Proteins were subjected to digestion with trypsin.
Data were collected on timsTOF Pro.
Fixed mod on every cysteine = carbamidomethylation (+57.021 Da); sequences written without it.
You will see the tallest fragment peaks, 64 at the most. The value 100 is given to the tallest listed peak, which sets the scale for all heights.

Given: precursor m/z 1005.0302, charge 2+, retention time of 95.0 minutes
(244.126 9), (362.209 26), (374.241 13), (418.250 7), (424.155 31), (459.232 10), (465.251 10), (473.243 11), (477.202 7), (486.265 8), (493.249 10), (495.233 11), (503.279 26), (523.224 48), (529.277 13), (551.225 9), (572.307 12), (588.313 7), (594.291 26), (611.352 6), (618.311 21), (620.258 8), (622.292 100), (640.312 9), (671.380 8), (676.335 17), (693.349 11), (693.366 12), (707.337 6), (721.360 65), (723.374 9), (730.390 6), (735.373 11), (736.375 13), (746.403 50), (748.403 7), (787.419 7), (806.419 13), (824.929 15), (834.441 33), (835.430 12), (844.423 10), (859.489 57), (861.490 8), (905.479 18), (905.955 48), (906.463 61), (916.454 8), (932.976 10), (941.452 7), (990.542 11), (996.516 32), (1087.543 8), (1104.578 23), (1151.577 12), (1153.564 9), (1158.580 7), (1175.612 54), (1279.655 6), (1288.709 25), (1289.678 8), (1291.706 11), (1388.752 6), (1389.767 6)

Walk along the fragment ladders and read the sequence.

The precursor's neutral mass is 2008.046 Da, given m/z 1005.0302 and charge 2+.

With water plus a proton (19.018) as the starting point, the y ladder from the C-terminus reads:
y ion 374.241: +355.223 = residues left unassigned
y ion 503.279: +129.038 = E
y ion 618.311: +115.032 = D
y ion 746.403: +128.092 = K
y ion 859.489: +113.086 = L/I
y ion 990.542: +131.053 = M
y ion 1104.578: +114.036 = N
y ion 1175.612: +71.034 = A
y ion 1288.709: +113.097 = L/I
Last y ion to MH+: 720.34 = residues left unassigned

The b series is read from the N-terminus and starts from a proton (1.007):
b ion 362.209: +361.202 = residues left unassigned
b ion 493.249: +131.040 = M
b ion 622.292: +129.043 = E
b ion 721.360: +99.068 = V
b ion 834.441: +113.081 = L/I
b ion 905.479: +71.038 = A

Result: [gap 361.202]MEVLANMLKDE[gap 355.223], incomplete where a mass is shown. I and L are not distinguished.

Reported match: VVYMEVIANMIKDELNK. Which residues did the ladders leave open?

361.202 Da is VVY, whose residues add up to 361.200.
355.223 Da is LNK, whose residues add up to 355.222.
The peptide's calculated mass is 2008.037 Da.

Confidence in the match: 99%
Annotation: 622.292 -> b5, 721.360 -> b6, 906.463 -> y15++ M+1, 859.489 -> y7, 1175.612 -> y10, 746.403 -> y6, 905.955 -> y15++, 523.224 -> VYME internal, 834.441 -> b7, 996.516 -> p-NH3++, 424.155 -> YME internal, 362.209 -> b3, 503.279 -> y4, 1288.709 -> y11, 1104.578 -> y9, 618.311 -> y5, 905.479 -> b8, 374.241 -> y3, 693.366 -> a6, 990.542 -> y8, 473.243 -> MEVI internal, 493.249 -> b4, 465.251 -> a4, 244.126 -> y2-NH3, 486.265 -> y4-NH3, 1087.543 -> y9-NH3, 1158.580 -> y10-NH3, 588.313 -> y10++